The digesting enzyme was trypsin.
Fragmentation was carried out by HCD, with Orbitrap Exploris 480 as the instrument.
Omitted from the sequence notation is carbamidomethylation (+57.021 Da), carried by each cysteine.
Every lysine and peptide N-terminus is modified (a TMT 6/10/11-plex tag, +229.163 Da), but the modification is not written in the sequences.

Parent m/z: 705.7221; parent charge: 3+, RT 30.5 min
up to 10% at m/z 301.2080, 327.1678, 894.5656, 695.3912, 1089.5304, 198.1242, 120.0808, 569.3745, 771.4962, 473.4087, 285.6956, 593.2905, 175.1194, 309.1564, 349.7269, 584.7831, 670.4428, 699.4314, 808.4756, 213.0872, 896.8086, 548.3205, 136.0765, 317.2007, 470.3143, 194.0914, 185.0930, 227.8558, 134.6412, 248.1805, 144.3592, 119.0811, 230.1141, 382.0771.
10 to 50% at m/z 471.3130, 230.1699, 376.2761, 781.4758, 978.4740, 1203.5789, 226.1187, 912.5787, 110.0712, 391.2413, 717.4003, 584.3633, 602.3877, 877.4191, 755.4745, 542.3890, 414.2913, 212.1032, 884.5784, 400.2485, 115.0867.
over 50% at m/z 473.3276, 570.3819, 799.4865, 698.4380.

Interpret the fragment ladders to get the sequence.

The precursor at m/z 705.7221, charge 3+, has a neutral mass of 2114.144 Da.

y fragments, read from the C-terminus, starting with one water and one proton (19.018):
y1 376.2761: +357.2583 = K(+229.16)
y2 473.3276: +97.0515 = P
y4 717.4003: +244.0727 = a gap, perhaps D + E, or M(+15.99) + P
y5 877.4191: +160.0188 = C(+57.02)
y6 978.4740: +101.0549 = T
y8 1203.5789: +225.1049 = a gap, perhaps P + Q
MH+ minus the last y ion: 911.57 = residues not identified by this step

b ions read from the N-terminal end; the starting point is a proton (1.007):
b1 301.2080: +300.2007 = A with the terminal +229.16
b2 414.2913: +113.0833 = L/I
b3 471.3130: +57.0217 = G
b4 570.3819: +99.0689 = V
b5 698.4380: +128.0561 = Q
b6 799.4865: +101.0485 = T
b7 912.5787: +113.0922 = L/I

These steps get as far as ALGVQTL[gap 225.1049]TC[gap 244.0727]PK, leaving the gaps open. I and L are not distinguished.

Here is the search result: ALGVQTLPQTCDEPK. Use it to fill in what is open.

PQ accounts for the 225.1049 gap (calc. 225.111).
DE accounts for the 244.0727 gap (calc. 244.070).
The peptide's calculated mass is 2114.145 Da.

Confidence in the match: 99%
Interpreted peaks: [(198.1242, "int PQ-CO"), (212.1032, "int QT-H2O"), (226.1187, "int PQ"), (230.1141, "int QT"), (230.1699, "tag ion"), (301.2080, "b1"), (309.1564, "int PQT-H2O"), (327.1678, "int PQT"), (376.2761, "y1"), (414.2913, "b2"), (471.3130, "b3"), (473.3276, "y2"), (542.3890, "a4"), (570.3819, "b4"), (584.3633, "y3-H2O"), (593.2905, "y8-H2O++"), (670.4428, "a5"), (698.4380, "b5"), (717.4003, "y4"), (771.4962, "a6"), (781.4758, "b6-H2O"), (799.4865, "b6"), (877.4191, "y5"), (884.5784, "a7"), (894.5656, "b7-H2O"), (912.5787, "b7"), (978.4740, "y6"), (1203.5789, "y8")]